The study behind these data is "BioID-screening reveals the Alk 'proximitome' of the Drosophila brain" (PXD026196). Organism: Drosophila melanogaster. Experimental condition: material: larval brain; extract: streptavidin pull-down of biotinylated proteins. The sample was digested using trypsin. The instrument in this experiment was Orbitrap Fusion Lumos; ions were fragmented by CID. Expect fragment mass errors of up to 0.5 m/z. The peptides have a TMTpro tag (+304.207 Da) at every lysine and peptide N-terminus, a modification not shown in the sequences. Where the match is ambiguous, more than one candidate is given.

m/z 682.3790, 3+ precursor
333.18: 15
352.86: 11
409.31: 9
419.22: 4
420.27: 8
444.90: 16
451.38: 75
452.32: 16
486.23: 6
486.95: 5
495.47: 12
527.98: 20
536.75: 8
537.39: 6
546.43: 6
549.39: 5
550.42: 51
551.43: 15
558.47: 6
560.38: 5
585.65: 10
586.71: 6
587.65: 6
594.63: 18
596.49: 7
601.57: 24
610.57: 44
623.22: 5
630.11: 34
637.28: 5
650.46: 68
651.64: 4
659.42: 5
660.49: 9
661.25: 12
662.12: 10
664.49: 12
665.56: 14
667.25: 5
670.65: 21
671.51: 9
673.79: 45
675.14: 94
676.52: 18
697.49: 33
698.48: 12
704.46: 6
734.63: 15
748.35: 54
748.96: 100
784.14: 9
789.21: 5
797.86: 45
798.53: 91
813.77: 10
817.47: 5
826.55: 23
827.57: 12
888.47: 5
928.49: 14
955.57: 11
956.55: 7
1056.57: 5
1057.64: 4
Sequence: DFHIATTEEFVK (99%)
Precursor error: +1.2 ppm
Share of listed intensity explained: 49%
Backbone bonds with an ion: 10 of 11
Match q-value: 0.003
Order not fixed by the main ion series: F2-H3
Interpreted peaks:
352.86,b3^2
409.31,b4^2
420.27,b1
444.90,b5^2
451.38,y1
452.32,y1 13C
495.47,b6^2
549.39,b2-H2O
550.42,y2
551.43,y2 13C
601.57,b8-H2O^2
610.57,b8^2
675.14,b9^2
697.49,y3
698.48,y3 13C
704.46,b3
748.35,b10^2
797.86,b11^2
813.77,y11^2
817.47,b4
826.55,y4
827.57,y4 13C
888.47,b5
955.57,y5
956.55,y5 13C
1056.57,y6
1057.64,y6 13C